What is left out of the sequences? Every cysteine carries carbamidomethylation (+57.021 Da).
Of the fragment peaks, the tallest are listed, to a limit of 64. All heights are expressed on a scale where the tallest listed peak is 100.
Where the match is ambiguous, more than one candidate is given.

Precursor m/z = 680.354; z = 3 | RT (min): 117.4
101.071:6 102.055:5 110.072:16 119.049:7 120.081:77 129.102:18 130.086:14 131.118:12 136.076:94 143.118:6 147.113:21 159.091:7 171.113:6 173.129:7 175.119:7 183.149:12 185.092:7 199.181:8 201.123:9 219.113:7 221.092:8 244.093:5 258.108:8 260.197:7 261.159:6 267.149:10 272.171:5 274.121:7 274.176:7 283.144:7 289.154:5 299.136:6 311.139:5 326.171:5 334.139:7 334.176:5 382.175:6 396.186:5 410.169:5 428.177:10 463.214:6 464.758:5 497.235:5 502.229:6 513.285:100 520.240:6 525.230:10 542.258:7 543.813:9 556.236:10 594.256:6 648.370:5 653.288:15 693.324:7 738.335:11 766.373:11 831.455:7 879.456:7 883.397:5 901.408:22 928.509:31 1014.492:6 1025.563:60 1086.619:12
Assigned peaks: 101.071 (Q immonium); 102.055 (E immonium); 120.081 (F immonium); 129.102 (y1-H2O); 130.086 (y1-NH3); 136.076 (Y immonium); 143.118 (GL-CO internal); 147.113 (y1); 171.113 (GL internal); 185.092 (PS internal); 219.113 (AF internal); 221.092 (b2); 244.093 (NE internal); 258.108 (EQ internal); 260.197 (y2); 283.144 (FY-CO internal); 299.136 (PSN internal); 311.139 (FY internal); 334.139 (DAF internal); 334.176 (b3); 382.175 (AFY internal); 396.186 (PPSN internal); 428.177 (PSNE internal); 464.758 (y8++); 502.229 (b5-H2O); 513.285 (y9++); 520.240 (b5); 525.230 (PPSNE internal); 556.236 (PSNEQ internal); 653.288 (PPSNEQ internal); 831.455 (y7); 883.397 (b8-H2O); 901.408 (b8); 928.509 (y8); 1014.492 (b9); 1025.563 (y9)
Peptide call: YGLADAFYLPPSNEQILK
Confidence: almost certain, 99%
PTMs: none
Monoisotopic mass: 2038.0411 Da
Bond coverage: 9 of 17
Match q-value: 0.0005
Neutral mass: 2038.040 Da
Order taken from the database: Y1-G2, A4-D5, A6-Y8, S12-I16

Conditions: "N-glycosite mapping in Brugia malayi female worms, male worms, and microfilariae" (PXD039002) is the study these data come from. The sample under study is from Brugia malayi. Sample conditions: material: microfilariae; time: microfilariae; treatment: PNGase F deglycosylation in 18O water; extract: total tryptic peptides (no enrichment). The enzyme used for digestion was trypsin. The spectra come from Q Exactive, and fragmentation was by HCD.